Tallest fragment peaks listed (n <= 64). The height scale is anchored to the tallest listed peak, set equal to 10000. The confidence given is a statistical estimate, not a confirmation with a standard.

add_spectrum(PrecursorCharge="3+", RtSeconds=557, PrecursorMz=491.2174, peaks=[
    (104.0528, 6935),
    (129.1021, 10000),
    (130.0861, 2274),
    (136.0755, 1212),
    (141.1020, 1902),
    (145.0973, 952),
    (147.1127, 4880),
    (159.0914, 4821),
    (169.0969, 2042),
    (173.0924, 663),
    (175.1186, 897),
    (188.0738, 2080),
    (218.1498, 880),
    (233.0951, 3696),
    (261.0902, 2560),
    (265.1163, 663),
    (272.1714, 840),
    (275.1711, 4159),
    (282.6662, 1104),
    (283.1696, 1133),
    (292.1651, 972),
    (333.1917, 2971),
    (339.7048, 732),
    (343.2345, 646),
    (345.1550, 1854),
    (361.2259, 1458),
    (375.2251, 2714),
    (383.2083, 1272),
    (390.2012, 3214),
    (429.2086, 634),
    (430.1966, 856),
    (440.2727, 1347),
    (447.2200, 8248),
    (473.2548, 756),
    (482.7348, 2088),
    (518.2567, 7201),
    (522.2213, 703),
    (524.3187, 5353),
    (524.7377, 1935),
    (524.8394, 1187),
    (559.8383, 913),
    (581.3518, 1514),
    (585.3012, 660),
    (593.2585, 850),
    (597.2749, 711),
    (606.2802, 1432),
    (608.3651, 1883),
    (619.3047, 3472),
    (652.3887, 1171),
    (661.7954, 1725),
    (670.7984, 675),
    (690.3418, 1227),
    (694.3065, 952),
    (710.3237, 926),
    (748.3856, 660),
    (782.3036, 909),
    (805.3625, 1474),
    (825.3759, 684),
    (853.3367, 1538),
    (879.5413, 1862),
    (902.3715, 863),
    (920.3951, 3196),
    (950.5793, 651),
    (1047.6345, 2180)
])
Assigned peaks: y1 at 147.1127 | y2 at 218.1498 | y3 at 275.1711 | y4 at 390.2012 | y5 at 447.2200 | y6 at 518.2567 | y7 at 619.3047 | y8 at 690.3418 | y9 at 805.3625 | y10 at 920.3951 | y12^2 at 606.2802 | y13^2 at 670.7984 | b2 at 261.0902 | b6 at 782.3036 | b7 at 853.3367 | y1-18 at 129.1021 | y1-17 at 130.0861 | y5-17 at 430.1966 | y12-18^2 at 597.2749 | y13-18^2 at 661.7954 | a2 at 233.0951 | internal AT-28 at 145.0973 | internal AT at 173.0924 | internal YK at 292.1651 | internal YKDD at 522.2213 | immonium M at 104.0528 | immonium Y at 136.0755
Candidate: MEYKDDATAGN[+0.9840]GAK
Assignment confidence: 99%
Precursor mass error: +0.5 ppm
Bond coverage: 12 of 13
Source protein: Phosphoribosylaminoimidazole-succinocarboxamide synthase (purC, B2UP00)
Taxon: Akkermansia muciniphila
Precursor neutral mass: 1470.630 Da

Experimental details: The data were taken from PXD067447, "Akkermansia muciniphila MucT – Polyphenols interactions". Derived from Akkermansia muciniphila ATCC BAA-835. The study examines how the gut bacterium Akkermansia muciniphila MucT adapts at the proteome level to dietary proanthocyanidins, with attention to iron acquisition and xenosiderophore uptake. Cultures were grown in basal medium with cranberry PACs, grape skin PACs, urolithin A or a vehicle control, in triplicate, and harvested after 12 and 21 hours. Sample details: strain: MucT (ATCC BAA-835); material: cells; medium: basal medium; treatment: vehicle control; time: 21 h. The proteins had been digested by trypsin. MS2 spectra: HCD, acquired on Orbitrap Exploris 480.